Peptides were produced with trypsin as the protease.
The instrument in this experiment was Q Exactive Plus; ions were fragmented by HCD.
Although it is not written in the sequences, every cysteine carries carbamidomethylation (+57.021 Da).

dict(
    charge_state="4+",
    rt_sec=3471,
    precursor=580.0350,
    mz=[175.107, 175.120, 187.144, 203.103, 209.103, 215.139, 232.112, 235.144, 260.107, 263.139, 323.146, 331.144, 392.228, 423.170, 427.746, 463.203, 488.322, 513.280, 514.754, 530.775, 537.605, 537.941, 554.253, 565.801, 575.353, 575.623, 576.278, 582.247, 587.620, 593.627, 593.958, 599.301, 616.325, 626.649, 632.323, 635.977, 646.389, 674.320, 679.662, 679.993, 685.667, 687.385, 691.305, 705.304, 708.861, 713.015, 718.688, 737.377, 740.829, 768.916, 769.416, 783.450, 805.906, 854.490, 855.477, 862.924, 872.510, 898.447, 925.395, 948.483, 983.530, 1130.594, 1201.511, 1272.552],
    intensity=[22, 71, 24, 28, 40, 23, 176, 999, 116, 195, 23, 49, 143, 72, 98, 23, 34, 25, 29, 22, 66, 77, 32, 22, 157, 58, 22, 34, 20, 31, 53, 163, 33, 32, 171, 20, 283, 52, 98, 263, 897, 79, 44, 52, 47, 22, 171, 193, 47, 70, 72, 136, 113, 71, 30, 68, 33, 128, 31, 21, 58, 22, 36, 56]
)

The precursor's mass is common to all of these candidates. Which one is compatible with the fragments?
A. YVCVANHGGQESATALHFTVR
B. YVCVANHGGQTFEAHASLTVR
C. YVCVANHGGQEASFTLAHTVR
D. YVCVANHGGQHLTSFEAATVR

YVCVANHGGQTFEAHASLTVR, candidate B.

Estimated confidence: 99%
Fragment ions: 175.120 [y1] | 187.144 [internal LT-CO] | 209.103 [internal AH] | 215.139 [internal LT] | 232.112 [internal VC-CO] | 235.144 [a2] | 260.107 [internal VC] | 263.139 [b2] | 323.146 [internal ANH] | 331.144 [internal CVA] | 392.228 [y7(2+)] | 423.170 [b3] | 427.746 [y8(2+)] | 488.322 [y4] | 537.605 [y15(3+)] | 537.941 [y15(3+) isotope] | 565.801 [y10(2+)] | 575.353 [y5] | 575.623 [y16(3+)] | 599.301 [y17(3+)] | 616.325 [y11(2+)] | 632.323 [y18(3+)] | 646.389 [y6] | 685.667 [y19(3+)] | 708.861 [y13(2+)] | 718.688 [y20(3+)] | 737.377 [y14(2+)] | 783.450 [y7] | 805.906 [y15(2+)] | 854.490 [y8] | 862.924 [y16(2+)] | 898.447 [y17(2+)] | 983.530 [y9] | 1130.594 [y10]